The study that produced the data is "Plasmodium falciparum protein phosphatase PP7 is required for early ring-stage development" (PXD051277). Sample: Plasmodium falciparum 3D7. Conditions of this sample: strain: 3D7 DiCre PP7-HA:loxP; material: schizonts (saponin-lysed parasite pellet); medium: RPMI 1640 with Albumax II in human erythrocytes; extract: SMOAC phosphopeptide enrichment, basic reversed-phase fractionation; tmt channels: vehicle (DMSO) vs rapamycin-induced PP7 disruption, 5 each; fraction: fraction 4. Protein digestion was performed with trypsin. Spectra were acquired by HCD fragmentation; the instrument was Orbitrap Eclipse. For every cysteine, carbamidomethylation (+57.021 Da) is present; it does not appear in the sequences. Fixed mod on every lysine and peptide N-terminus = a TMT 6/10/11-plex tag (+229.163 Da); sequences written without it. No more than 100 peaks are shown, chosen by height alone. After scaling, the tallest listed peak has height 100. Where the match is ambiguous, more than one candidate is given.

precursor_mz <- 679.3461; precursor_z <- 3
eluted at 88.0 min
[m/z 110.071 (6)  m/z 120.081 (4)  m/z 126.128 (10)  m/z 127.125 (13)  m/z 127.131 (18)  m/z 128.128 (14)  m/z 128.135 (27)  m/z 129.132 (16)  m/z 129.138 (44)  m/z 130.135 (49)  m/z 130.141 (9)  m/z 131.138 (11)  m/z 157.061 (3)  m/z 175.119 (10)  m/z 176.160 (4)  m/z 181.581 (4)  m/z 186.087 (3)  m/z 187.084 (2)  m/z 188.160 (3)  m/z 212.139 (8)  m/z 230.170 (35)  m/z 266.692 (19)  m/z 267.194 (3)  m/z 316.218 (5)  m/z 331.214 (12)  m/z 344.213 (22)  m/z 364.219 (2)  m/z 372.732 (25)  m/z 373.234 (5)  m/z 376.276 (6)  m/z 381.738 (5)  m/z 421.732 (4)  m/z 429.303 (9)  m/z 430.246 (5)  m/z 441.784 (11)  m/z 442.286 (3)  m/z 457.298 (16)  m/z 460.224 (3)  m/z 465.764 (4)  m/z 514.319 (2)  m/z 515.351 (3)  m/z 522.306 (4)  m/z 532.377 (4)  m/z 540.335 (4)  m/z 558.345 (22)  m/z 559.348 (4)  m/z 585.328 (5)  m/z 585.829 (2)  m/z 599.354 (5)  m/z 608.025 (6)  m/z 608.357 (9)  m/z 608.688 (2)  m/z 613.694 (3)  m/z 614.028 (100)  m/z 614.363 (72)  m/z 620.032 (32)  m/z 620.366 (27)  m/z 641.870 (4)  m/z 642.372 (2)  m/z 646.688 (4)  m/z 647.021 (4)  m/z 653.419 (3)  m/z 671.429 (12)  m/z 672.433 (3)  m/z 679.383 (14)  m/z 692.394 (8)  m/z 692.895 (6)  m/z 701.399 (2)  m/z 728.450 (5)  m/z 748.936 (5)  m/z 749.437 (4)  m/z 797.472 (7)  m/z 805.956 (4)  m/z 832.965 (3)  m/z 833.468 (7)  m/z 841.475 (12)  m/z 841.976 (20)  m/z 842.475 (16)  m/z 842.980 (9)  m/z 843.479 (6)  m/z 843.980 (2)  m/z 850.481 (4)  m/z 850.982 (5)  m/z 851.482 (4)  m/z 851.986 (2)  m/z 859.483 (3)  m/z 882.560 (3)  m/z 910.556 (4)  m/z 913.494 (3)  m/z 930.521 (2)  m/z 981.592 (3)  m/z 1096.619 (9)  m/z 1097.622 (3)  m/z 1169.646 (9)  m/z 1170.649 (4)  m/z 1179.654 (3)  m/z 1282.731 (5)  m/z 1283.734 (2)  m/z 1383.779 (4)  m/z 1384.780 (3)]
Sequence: NITIGS(+79.97)LADT(+79.97)EKR
Estimated confidence: 0.99
PTMs: phosphorylation on S6 and phosphorylation on T10; Share of listed intensity explained: 49%; Protein match: Uncharacterized protein (PF3D7_1227700, Q8I5E1); Species: Plasmodium falciparum
Marked peaks:
  175.119 y1
  532.377 y2
  266.692 y2 2+
  331.214 y3 2+
  344.213 b1
  457.298 b2
  558.345 b3
  671.429 b4
  728.450 b5
  515.351 y2-NH3
  372.732 y4-H3PO4 2+
  859.483 y5-H3PO4
  430.246 y5-H3PO4 2+
  930.521 y6-H3PO4
  465.764 y6-H3PO4 2+
  522.306 y7-H3PO4 2+
  540.335 b3-H2O
  653.419 b4-H2O
  797.472 b6-H3PO4
  910.556 b7-H3PO4
  981.592 b8-H3PO4
  1096.619 b9-H3PO4
  316.218 a1
  429.303 a2
  646.688 p-H3PO4 3+
  230.170 cleaved tag
  126.128 tag reporter
  127.125 tag reporter
  127.131 tag reporter
  128.128 tag reporter
  128.135 tag reporter
  129.132 tag reporter
  129.138 tag reporter
  130.135 tag reporter
  130.141 tag reporter
  131.138 tag reporter
  267.194 y2 2+ 13C
  373.234 y4-H3PO4 2+ 13C
  559.348 b3 13C
  647.021 p-H3PO4 3+ 13C
  672.433 b4 13C
  1097.622 b9-H3PO4 13C